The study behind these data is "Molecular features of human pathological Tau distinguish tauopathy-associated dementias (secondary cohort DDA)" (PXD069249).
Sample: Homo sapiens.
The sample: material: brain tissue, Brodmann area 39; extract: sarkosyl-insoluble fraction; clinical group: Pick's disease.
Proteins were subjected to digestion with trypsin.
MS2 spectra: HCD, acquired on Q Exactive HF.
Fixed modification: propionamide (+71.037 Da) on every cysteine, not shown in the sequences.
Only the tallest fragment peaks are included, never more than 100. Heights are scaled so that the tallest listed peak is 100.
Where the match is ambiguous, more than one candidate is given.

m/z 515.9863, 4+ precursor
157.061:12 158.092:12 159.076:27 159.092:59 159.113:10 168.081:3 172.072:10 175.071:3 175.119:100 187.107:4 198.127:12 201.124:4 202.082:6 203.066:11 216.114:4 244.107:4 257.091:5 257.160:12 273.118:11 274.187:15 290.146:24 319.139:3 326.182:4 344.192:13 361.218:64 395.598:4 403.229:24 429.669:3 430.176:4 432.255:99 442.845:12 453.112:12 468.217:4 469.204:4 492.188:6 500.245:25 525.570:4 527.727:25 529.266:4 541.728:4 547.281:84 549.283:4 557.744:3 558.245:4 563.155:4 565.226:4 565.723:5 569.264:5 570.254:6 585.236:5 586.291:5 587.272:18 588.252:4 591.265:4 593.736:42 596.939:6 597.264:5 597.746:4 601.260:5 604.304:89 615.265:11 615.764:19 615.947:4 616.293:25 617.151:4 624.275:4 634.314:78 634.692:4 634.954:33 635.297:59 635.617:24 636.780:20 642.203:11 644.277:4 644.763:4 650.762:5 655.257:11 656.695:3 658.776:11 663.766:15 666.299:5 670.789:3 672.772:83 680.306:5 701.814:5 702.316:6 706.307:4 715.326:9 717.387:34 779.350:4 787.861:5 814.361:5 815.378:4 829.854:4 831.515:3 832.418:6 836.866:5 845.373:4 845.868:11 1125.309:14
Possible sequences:
1. GTGGVDTAATGGVFDISNLDR with a calcium ion in place of two protons (+37.947 Da); the site is not settled	90%
Organism: Homo sapiens
Matched peaks:
* 175.119 = y1
* 604.304 = y5
* 717.387 = y6
* 159.076 = b2
* 500.245 = y4-17
* 403.229 = y3
* 290.146 = y2
* 587.272 = y10^2
* 158.092 = y1-17
* 273.118 = b4
* 702.316 = y13^2 isotope
* 570.254 = b7-18
* 701.814 = y13^2
* 666.299 = y12^2
* 787.861 = y15^2
* 586.291 = y5-18
* 836.866 = y16-17^2
* 779.350 = y15-17^2
* 845.373 = y16^2
* 469.204 = b6-18